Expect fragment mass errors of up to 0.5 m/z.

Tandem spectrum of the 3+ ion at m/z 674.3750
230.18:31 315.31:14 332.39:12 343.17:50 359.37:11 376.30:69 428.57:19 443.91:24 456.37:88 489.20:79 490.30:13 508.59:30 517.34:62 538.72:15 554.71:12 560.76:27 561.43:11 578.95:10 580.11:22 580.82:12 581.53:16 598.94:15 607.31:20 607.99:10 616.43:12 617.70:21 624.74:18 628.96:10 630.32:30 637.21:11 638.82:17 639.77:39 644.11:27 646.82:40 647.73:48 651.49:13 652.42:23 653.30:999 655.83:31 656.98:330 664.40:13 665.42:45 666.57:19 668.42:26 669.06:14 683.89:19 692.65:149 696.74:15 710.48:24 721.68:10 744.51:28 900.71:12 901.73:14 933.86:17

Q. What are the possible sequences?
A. [+229.1629]-ILNLT[+79.9663]DEQQPALK[+229.1629] [99%]

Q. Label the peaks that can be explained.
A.
343.17 b1+
376.30 y1+
456.37 b2+
489.20 y2+
490.30 y2+ isotope
665.42 b4-H2O+
666.57 b4-H2O+ isotope
668.42 precursor-H2O+++

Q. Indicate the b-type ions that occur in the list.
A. b1 and b2.

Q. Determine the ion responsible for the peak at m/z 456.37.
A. The peak at m/z 456.37 comes from b2+, that is, the first 2 residues (IL), charge 1+.